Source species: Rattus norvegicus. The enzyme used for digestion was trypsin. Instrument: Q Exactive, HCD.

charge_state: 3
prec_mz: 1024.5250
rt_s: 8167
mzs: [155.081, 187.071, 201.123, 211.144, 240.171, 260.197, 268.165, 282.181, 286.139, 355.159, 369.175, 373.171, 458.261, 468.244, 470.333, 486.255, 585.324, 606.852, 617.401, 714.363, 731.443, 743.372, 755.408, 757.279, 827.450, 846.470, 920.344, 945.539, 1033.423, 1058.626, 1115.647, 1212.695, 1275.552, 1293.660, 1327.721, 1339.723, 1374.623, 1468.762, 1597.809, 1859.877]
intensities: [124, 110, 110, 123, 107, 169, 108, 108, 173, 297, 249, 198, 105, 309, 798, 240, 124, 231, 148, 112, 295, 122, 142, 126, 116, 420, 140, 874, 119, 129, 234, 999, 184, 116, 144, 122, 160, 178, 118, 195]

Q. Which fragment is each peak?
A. y2 = 260.197 | y4 = 470.333 | y5 = 617.401 | y6 = 731.443 | y7 = 846.470 | y8 = 945.539 | y9 = 1058.626 | y10 = 1115.647 | y11 = 1212.695 | y11^2 = 606.852 | y12 = 1327.721 | y22^2 = 1293.660 | b2 = 187.071 | b3 = 286.139 | b4 = 373.171 | b5 = 486.255 | b6 = 585.324 | b7 = 714.363 | b8 = 827.450 | b12 = 1339.723 | b13 = 1468.762 | b14 = 1597.809 | b16 = 1859.877 | b4-H2O = 355.159 | b5-H2O = 468.244 | a5 = 458.261 | internal-PG = 155.081 | internal-SL = 201.123 | internal-PL = 211.144 | internal-PGI = 268.165

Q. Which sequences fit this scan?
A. ADVSLVELLYHVEEM[+15.9949]DPGIVDNFPLLK - 0.99

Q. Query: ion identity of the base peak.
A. m/z 1212.695 represents y11, namely the last 11 residues (PGIVDNFPLLK), charge 1+.

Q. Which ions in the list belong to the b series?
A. b2, b3, b4, b5, b6, b7, b8, b12, b13, b14 and b16.